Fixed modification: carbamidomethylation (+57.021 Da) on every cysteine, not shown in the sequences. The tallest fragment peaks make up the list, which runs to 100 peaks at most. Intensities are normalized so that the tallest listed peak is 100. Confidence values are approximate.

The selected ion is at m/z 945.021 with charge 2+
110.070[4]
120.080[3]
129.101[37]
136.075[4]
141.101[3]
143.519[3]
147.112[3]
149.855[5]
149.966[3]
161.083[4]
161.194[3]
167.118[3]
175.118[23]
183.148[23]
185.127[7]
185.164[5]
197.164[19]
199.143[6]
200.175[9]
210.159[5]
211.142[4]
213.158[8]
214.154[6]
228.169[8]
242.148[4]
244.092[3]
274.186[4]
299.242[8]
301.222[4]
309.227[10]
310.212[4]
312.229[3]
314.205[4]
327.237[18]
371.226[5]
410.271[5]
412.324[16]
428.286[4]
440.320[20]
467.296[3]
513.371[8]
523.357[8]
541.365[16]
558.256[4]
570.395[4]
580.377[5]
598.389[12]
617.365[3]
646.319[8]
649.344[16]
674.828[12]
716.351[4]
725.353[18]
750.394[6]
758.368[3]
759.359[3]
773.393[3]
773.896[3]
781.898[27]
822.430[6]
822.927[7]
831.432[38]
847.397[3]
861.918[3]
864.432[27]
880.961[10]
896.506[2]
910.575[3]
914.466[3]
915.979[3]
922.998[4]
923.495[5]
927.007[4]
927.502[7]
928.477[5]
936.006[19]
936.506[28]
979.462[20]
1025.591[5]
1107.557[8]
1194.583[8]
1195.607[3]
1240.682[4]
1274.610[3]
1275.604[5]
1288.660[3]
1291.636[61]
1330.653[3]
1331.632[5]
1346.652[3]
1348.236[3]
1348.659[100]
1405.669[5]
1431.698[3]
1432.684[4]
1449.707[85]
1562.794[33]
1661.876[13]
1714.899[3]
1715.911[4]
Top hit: KVVLTGPSKDNTPMFVR, 0.99
Formula: C84H141N23O24S; Calculated mass: 1888.0241 Da; Matched intensity: 77%; Bond coverage: 14 of 16; Order taken from the database: P13-F15
Matched peaks:
175.118 y_1
274.186 y_2
649.344 y_5
750.394 y_6
864.432 y_7
979.462 y_8
1107.557 y_9
1194.583 y_10
1291.636 y_11
646.319 y_11²⁺
1348.659 y_12
674.828 y_12²⁺
1449.707 y_13
725.353 y_13²⁺
1562.794 y_14
781.898 y_14²⁺
831.432 y_15²⁺
880.961 y_16²⁺
228.169 b_2
327.237 b_3
440.320 b_4
541.365 b_5
598.389 b_6
910.575 b_9
1025.591 b_10
1240.682 b_12
1714.899 b_16
1274.610 y_11-NH3
1330.653 y_12-H2O
1331.632 y_12-NH3
1431.698 y_13-H2O
1432.684 y_13-NH3
716.351 y_13-H2O²⁺
773.393 y_14-NH3²⁺
822.430 y_15-H2O²⁺
822.927 y_15-NH3²⁺
210.159 b_2-H2O
211.142 b_2-NH3
309.227 b_3-H2O
310.212 b_3-NH3
523.357 b_5-H2O
580.377 b_6-H2O
200.175 a_2
299.242 a_3
412.324 a_4
513.371 a_5
570.395 a_6
936.006 prec-H2O²⁺
936.506 prec-NH3²⁺
185.164 int VL-CO
199.143 int VV
213.158 int VL
312.229 int VVL
314.205 int VLT
371.226 int VLTG
120.080 immonium F
773.896 y_14-NH3²⁺ isotope
1715.911 b_16 isotope

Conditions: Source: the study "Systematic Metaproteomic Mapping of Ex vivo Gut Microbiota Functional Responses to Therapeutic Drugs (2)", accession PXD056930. Protein cleavage by trypsin. The measurements used Orbitrap Exploris 480 as the mass spectrometer and HCD for fragmentation.